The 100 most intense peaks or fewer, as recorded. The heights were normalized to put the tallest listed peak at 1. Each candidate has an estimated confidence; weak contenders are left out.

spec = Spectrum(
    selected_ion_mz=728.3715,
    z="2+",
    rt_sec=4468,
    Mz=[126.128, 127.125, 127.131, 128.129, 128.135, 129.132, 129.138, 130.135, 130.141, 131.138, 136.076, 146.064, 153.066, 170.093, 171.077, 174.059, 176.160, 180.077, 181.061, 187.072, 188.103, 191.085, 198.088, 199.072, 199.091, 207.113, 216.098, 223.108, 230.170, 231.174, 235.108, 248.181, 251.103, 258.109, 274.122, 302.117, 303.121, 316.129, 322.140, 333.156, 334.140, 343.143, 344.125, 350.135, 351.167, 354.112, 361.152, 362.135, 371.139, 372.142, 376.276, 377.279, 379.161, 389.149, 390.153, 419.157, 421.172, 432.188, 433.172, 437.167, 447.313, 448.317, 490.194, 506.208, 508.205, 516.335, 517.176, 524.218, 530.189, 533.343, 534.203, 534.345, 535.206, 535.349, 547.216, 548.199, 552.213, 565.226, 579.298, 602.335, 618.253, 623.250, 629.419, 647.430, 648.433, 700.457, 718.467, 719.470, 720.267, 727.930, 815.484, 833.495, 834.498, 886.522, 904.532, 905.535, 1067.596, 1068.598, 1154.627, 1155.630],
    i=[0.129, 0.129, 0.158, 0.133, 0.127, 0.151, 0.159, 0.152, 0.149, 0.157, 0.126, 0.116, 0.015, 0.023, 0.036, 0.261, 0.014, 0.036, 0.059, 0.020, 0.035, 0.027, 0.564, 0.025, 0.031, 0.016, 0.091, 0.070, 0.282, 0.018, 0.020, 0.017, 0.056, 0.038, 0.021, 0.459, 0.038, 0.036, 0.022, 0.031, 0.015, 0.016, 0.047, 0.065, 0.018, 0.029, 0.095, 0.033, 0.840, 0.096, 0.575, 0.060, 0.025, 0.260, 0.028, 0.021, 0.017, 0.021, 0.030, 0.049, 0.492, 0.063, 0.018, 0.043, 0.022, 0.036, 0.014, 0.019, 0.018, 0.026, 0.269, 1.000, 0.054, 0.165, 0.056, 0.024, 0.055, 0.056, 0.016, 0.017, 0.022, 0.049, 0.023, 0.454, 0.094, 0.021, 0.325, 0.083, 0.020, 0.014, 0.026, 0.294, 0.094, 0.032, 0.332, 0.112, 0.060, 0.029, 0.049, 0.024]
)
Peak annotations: y3 (534.345), b3-H2O (371.139), y1 (376.276), internal QS-H2O (198.088), y2 (447.313), b2 (302.117), y4 (647.430), y7 (904.532), y5 (718.467), y6 (833.495), whole tag (230.170), b4-H2O (534.203), b1 (174.059), b3 (389.149), y3 13C (535.349), tag reporter (129.138), tag reporter (127.131), tag reporter (131.138), tag reporter (130.135), tag reporter (129.132), tag reporter (130.141), tag reporter (128.129), tag reporter (126.128), tag reporter (127.125), tag reporter (128.135), imm Y (136.076), a1 (146.064), y7 13C (905.535), b3-H2O 13C (372.142), a3 (361.152), y4 13C (648.433), y6 13C (834.498), internal QS (216.098), y5 13C (719.470), internal SY-CO (223.108), internal YAD (350.135), y2 13C (448.317), y8 (1067.596), y1 13C (377.279), internal SY (251.103), b4 (552.213), b4-H2O 13C (535.206), b5 (623.250), internal SYAD (437.167), y9 (1154.627), internal ADA (258.109), b2 13C (303.121), y3-H2O (516.335), internal QS-CO (188.103), y7-H2O (886.522), internal QS-H2O 13C (199.091), y8 13C (1068.598), b3 13C (390.153), y6-H2O (815.484), internal QSY (379.161), y9 13C (1155.630), y4-H2O (629.419), internal SYA (322.140), a2 (274.122), y5-H2O (700.457), internal YA (235.108), b6-H2O (720.267), internal AD (187.072), a4 (524.218), whole tag 13C (231.174), internal YADA (421.172), internal YA-CO (207.113)
Top candidate: (ac)-MQSYADALSAK(tmt), very high, 99%
Mods: acetylation on the N-terminus and a TMT 6/10/11-plex tag on K11 | Chemical formula: C60[13C]4H103N14[15N]O21S | Monoisotopic mass: 1454.7278 Da | Precursor mass error: +0.4 ppm | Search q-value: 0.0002 | Neutral mass: 1454.728 Da

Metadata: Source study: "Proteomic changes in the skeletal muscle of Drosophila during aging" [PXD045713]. The sample analysed here came from Drosophila melanogaster. Sample details: run type: fraction series; strain: w1118; material: thorax (skeletal muscle), male; mixed conditions: age 1 week and 8 weeks; fraction: 15. The protease used was trypsin. Instrument = Orbitrap Fusion; fragmentation = HCD.